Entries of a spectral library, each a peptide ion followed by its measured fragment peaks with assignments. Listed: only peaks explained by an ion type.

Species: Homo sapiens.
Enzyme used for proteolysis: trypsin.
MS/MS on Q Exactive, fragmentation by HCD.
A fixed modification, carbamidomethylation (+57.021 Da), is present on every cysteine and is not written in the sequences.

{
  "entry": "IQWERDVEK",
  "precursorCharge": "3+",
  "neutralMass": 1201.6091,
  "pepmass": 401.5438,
  "mz": [129.102,130.087,147.113,159.092,225.123,242.150,258.145,276.157,323.678,375.224,481.242,490.251,500.248,536.265,536.759,545.271,587.257,646.352,775.391],
  "intensity": [100,66,84,21,12,8,35,14,6,16,46,6,6,49,79,23,26,7,23],
  "label": ["y1-H2O","y1-NH3","y1","Imm-W","b2-NH3","b2","y2-H2O","y2","y5²⁺","y3","y7²⁺","y4","internal-ERDV","y8-H2O²⁺","y8-NH3²⁺","y8²⁺","internal-WERD","y5","y6"]
}
Reliability: almost certain

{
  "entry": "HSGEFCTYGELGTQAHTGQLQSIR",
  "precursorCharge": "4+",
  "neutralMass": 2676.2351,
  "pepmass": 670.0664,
  "mz": [133.043,136.076,141.066,158.093,159.077,171.113,173.129,175.119,187.072,201.124,209.104,221.092,225.099,230.113,237.123,265.119,269.125,287.136,288.203,350.135,358.171,375.235,393.150,411.163,503.295,511.280,520.285,530.237,540.218,546.801,555.806,558.231,610.829,611.322,616.376,619.833,661.358,689.864,698.868,718.260,744.435,746.404,755.411,801.300,801.459,810.927,819.309,819.934,839.438,848.442,902.507,920.969,929.976,980.496,982.365,1039.389,1039.572,1110.604,1168.434,1238.666,1396.740],
  "intensity": [11,100,7,4,8,4,5,19,17,5,5,8,18,5,14,5,8,9,5,10,4,15,8,51,15,14,15,12,6,6,9,40,7,10,14,5,9,27,64,23,5,13,38,42,46,7,39,10,17,54,64,5,11,5,7,7,46,30,20,7,7],
  "label": ["Imm-C(cam)","Imm-Y","internal-GT-H2O","y1-NH3","internal-GT","internal-LG","internal-SI-CO","y1","internal-GE","internal-SI","internal-AH","internal-YG","b2","internal-TQ","internal-TY-CO","internal-TY","internal-GTQ-H2O","internal-GTQ","y2","internal-YGE","internal-GTQA","y3","b4-H2O","b4","y4","y9-H2O²⁺","y9²⁺","a5","b5-H2O","y10-H2O²⁺","y10²⁺","b5","y11-H2O²⁺","y11-NH3²⁺","y5","y11²⁺","y12-H2O²⁺","y13-H2O²⁺","y13²⁺","b6","y6","y14-H2O²⁺","y14²⁺","b7-H2O","y7","y15-H2O²⁺","b7","y15²⁺","y16-H2O²⁺","y16²⁺","y8","y17-H2O²⁺","y17²⁺","y18²⁺","b8","b9","y9","y10","b10","y11","y13"]
}
Reliability: almost certain

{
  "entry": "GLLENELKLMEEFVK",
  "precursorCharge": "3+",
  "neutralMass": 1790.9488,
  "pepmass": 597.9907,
  "mz": [129.102,130.087,143.118,147.113,171.113,215.140,226.082,243.134,244.093,246.181,339.166,357.177,373.135,393.251,486.220,522.293,651.332,690.367,745.877,746.377,754.884,755.386,782.387,811.433,895.454,1023.561],
  "intensity": [34,8,100,21,21,30,6,20,20,18,7,15,15,6,8,14,6,30,7,8,14,16,23,40,40,24],
  "label": ["y1-H2O","y1-NH3","a2","y1","b2","internal-LE-CO","internal-EN-H2O","internal-LE","internal-EN","y2","internal-LEN-H2O","internal-LEN","internal-ENE","y3","internal-LENE","y4","y5","y11²⁺","y12-H2O²⁺","y12-NH3²⁺","y12²⁺","y12²⁺ M+1","y6","y13²⁺","y7","y8"]
}
Reliability: almost certain

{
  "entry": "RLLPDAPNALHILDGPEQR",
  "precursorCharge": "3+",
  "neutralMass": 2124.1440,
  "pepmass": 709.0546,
  "mz": [155.082,175.119,183.149,185.093,211.144,212.103,213.088,223.156,227.102,251.151,283.140,303.178,364.235,382.227,383.277,439.252,474.767,479.265,529.276,532.778,569.270,586.293,589.321,595.358,599.839,656.379,666.399,701.321,712.925,765.909,766.407,770.439,814.406,877.490,920.535,927.491,948.526,976.510,1033.618,1044.582,1061.611,1064.550,1177.628],
  "intensity": [4,17,10,4,10,15,5,16,6,16,7,23,4,4,10,10,24,6,8,21,5,100,4,36,52,12,32,32,5,4,5,9,73,18,13,48,33,4,31,4,73,32,6],
  "label": ["internal-GP","y1","internal-LP-CO","internal-PD-CO","internal-LP","internal-PN","internal-PD","internal-LH-CO","internal-PE","internal-LH","internal-APN","y2","internal-LHI","b7²⁺","b3","b8²⁺","b9²⁺","internal-HILD","y4","y9²⁺","y5-NH3","y5","y10²⁺","b5","b11²⁺","b12²⁺","b6","y6","b13²⁺","y14²⁺","y14²⁺ M+1","b14²⁺","y7","b8","a9","y8","b9","y18-NH3²⁺","a10","b10-NH3","b10","y9","y10"]
}
Reliability: almost certain

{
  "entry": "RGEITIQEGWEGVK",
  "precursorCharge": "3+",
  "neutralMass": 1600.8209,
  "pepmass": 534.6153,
  "mz": [129.103,130.087,147.113,157.097,159.077,159.092,187.071,187.144,197.129,215.139,242.151,243.135,244.110,246.182,258.108,270.151,303.203,343.172,373.150,428.264,432.246,456.257,457.724,539.295,557.305,618.329,642.395,670.390,675.346,786.376,804.388,914.440,915.422,932.450],
  "intensity": [68,22,29,6,6,27,6,23,8,11,6,7,12,6,7,8,28,32,9,8,19,26,12,73,100,10,41,38,45,12,37,9,34,15],
  "label": ["y1-H2O","y1-NH3","y1","internal-GV","internal-GE-CO","Imm-W","internal-GE","internal-IT-CO","internal-IT-H2O","internal-IT","internal-IQ","internal-EI","internal-GW","y2","internal-QE","b5-H2O²⁺","y3","b3","internal-EGW","a4","y4","b4","y8-H2O²⁺","b5-H2O","b5","y5","a6","b6","y6","y7-H2O","y7","y8-H2O","y8-NH3","y8"]
}
Reliability: almost certain